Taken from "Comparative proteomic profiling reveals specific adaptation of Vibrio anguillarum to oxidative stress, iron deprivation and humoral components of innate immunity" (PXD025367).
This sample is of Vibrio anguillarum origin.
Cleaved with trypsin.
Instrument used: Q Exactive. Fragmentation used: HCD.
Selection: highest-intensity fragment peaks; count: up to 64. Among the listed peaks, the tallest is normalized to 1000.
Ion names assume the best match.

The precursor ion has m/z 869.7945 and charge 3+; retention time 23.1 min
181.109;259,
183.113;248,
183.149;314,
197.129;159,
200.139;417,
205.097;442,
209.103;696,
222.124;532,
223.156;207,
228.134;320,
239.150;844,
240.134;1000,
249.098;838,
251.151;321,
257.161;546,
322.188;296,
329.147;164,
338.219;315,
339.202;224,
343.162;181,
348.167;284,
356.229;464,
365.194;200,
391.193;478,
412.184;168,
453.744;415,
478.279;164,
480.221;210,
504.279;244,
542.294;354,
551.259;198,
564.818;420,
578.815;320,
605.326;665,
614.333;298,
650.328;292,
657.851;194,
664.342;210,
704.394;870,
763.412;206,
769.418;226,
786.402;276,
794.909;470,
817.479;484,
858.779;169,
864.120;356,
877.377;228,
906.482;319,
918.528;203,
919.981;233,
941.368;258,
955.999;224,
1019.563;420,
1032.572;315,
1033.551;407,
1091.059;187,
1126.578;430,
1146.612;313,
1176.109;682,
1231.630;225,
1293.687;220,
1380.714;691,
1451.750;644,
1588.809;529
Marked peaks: 391.193 [y(3) +TDR], 504.279 [y(4) +I], 605.326 [y(5) +T], 704.394 [y(6) +V], 817.479 [y(7) +I], 918.528 [y(8) +T], 1032.572 [y(9) +N], 1146.612 [y(10) +N], 1293.687 [y(11) +F], 1380.714 [y(12) +S], 1451.750 [y(13) +A], 1588.809 [y(14) +H], 794.909 [y(14)²⁺], 919.981 [y(16)²⁺ +HI], 1033.551 [y(19)²⁺ +GVA], 1091.059 [y(20)²⁺ +D], 1126.578 [y(21)²⁺ +A], 1176.109 [y(22)²⁺ +V], 257.161 [b(2) +KQ], 356.229 [b(3) +V], 542.294 [b(5) +AD], 769.418 [b(8) +GVA], 906.482 [b(9) +H], 453.744 [b(9)²⁺], 1019.563 [b(10) +I], 578.815 [b(11)²⁺ +H], 614.333 [b(12)²⁺ +A], 657.851 [b(13)²⁺ +S], 786.402 [y(14)-NH3²⁺], 1231.630 [y(23)-NH3²⁺], 239.150 [b(2)-H2O], 240.134 [b(2)-NH3], 338.219 [b(3)-H2O], 339.202 [b(3)-NH3], 864.120 [parent-NH3³⁺], 181.109 [AH-CO internal], 200.139 [QV-CO internal], 209.103 [AH internal], 223.156 [HI-CO internal], 228.134 [QV internal], 251.151 [HI internal], 322.188 [AHI internal], 343.162 [VADG internal], 365.194 [GVAH internal]
Call: KQVADGVAHIHASFNNTIVTITDR
Match confidence: 99%
Modified residues: none | Formula: C113H183N35O36 | Theoretical neutral mass: 2606.3565 Da | Precursor error: +2.0 ppm | Explained intensity: 76% | Bonds covered: 18 of 23 | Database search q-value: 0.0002 | Protein match: Small ribosomal subunit protein uS11 (rpsK, A0ABD4KNL1) | Location: 14-37 | Taxon: Vibrio anguillarum | Neutral mass: 2606.362 Da | Order not fixed by the main ion series: K1-Q2, G6-A8, T22-R24